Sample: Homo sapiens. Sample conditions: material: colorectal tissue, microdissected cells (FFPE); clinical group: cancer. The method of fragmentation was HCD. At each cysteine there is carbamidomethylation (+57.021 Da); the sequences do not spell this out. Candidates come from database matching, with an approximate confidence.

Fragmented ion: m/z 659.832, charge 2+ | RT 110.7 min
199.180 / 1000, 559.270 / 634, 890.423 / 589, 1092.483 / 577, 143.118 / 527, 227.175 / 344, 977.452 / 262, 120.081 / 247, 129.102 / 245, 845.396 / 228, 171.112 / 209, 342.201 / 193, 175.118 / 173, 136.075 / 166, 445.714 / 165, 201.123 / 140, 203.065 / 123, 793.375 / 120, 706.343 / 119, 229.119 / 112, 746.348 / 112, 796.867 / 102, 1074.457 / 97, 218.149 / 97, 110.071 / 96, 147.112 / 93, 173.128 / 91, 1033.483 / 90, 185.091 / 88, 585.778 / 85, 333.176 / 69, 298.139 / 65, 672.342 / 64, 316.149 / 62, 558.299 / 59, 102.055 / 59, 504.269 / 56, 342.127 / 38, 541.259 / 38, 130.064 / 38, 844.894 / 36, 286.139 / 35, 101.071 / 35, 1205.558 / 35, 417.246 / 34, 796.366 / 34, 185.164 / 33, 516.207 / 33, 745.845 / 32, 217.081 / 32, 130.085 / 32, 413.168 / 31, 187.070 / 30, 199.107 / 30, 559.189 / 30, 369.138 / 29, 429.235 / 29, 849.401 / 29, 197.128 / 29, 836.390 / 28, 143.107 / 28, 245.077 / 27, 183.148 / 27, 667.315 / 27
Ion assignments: 147.11 [y1 +K]; 218.15 [y2 +A]; 333.18 [y3 +D]; 559.27 [y5 +PE]; 706.34 [y6 +F]; 793.38 [y7 +S]; 890.42 [y8 +P]; 445.71 [y8 2+]; 977.45 [y9 +S]; 1092.48 [y10 +D]; 1205.56 [y11 +L]; 227.18 [b2 +LL]; 342.20 [b3 +D]; 429.24 [b4 +S]; 129.10 [y1-H2O]; 130.09 [y1-NH3]; 201.12 [y2-NH3]; 316.15 [y3-NH3]; 541.26 [y5-H2O]; 199.18 [a2]; 185.09 [SP internal]; 187.07 [DA internal]; 203.07 [DS internal]; 217.08 [ED-CO internal]; 229.12 [LD internal]; 245.08 [ED internal]; 342.13 [PED internal]; 413.17 [PEDA internal]; 102.06 [immonium E]; 120.08 [immonium F]
Assignment: LLDSPSFPEDAK
Confidence: high, 99%
Monoisotopic mass: 1317.6452 Da
Share of listed intensity explained: 67%
Organism: Homo sapiens
Residues the ladder does not order: P8-E9